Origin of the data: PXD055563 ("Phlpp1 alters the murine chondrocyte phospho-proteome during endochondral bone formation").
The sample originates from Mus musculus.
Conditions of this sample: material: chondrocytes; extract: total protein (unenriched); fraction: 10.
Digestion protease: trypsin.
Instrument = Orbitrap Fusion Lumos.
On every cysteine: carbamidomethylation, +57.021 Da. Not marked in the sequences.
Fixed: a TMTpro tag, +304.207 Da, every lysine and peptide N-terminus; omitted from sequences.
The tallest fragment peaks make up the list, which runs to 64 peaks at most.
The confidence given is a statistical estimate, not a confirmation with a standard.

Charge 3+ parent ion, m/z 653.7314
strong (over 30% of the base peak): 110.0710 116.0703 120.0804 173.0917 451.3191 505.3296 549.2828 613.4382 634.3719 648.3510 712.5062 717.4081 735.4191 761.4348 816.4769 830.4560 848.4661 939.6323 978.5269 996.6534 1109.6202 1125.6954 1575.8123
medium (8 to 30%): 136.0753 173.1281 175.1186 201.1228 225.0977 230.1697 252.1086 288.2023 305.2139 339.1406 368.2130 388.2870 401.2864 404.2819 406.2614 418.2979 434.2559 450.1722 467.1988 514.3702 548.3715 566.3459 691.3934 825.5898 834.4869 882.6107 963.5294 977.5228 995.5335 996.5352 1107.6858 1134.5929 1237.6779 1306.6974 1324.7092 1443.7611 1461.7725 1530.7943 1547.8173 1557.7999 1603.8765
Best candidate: TVETVEGGGLVVILLR (near certain)
Error: -0.7 ppm | Share of listed intensity explained: 46% | Backbone bonds with an ion: 15 of 15 | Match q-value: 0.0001 | Protein: RNA cytidine acetyltransferase (Nat10, Q8K224) | Organism: Mus musculus | Precursor neutral mass: 1958.172 Da | Order taken from the database: none
Assignments: 173.1281 is internal TV-CO; 175.1186 is y1; 201.1228 is internal TV; 288.2023 is y2; 305.2139 is whole tag; 401.2864 is y3; 406.2614 is b1; 505.3296 is b2; 514.3702 is y4; 613.4382 is y5; 634.3719 is b3; 712.5062 is y6; 717.4081 is b4-H2O; 735.4191 is b4; 816.4769 is b5-H2O; 825.5898 is y7; 834.4869 is b5; 882.6107 is y8; 939.6323 is y9; 963.5294 is b6; 996.6534 is y10; 1107.6858 is y11-H2O; 1125.6954 is y11; 1134.5929 is b9
Looks chimeric with: EDVLSFIQSHNPLGP, 3+, precursor 653.02. Ions: 116.0703 is y1; 173.0917 is y2; 549.2828 is b2; 648.3510 is b3; 761.4348 is b4; 848.4661 is b5; 995.5335 is b6